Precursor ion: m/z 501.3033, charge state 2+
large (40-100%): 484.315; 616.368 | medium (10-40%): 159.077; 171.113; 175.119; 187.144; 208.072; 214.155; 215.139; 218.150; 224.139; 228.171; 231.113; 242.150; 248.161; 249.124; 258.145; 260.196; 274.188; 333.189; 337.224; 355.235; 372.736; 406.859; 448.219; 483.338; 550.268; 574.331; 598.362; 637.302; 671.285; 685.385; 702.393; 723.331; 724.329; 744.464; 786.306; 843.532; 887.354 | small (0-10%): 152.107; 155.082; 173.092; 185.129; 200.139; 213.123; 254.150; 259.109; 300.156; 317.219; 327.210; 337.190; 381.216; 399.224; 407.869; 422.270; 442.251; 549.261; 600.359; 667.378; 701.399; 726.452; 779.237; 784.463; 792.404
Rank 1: SAVKPTTVAK (near certain)
Modifications: none
Calculated monoisotopic mass: 1000.5917 Da
Matched intensity: 33%
Bond coverage: 6 of 9
Observed mass: 1000.592 Da
Residues whose order the peaks leave open: S1-A2, A9-K10
Peak labels: 159.077 = b2 | 200.139 = y2-H2O | 218.150 = y2 | 242.150 = b5++ | 258.145 = b3 | 300.156 = int(PTT) | 317.219 = y3 | 372.736 = y7++ | 399.224 = int(PTTV) | 422.270 = y8++ | 598.362 = y6-H2O | 616.368 = y6 | 667.378 = b7-H2O | 685.385 = b7 | 726.452 = y7-H2O | 744.464 = y7 | 784.463 = b8 | 843.532 = y8

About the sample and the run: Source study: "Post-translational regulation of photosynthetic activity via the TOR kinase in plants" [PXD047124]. The sample under study is from Nicotiana benthamiana. Sample conditions: material: leaf; treatment: biotin labelling; time: 2 h; extract: streptavidin enrichment of biotinylated proteins. Peptides were produced with trypsin as the protease. Recorded with HCD fragmentation (instrument: Q Exactive).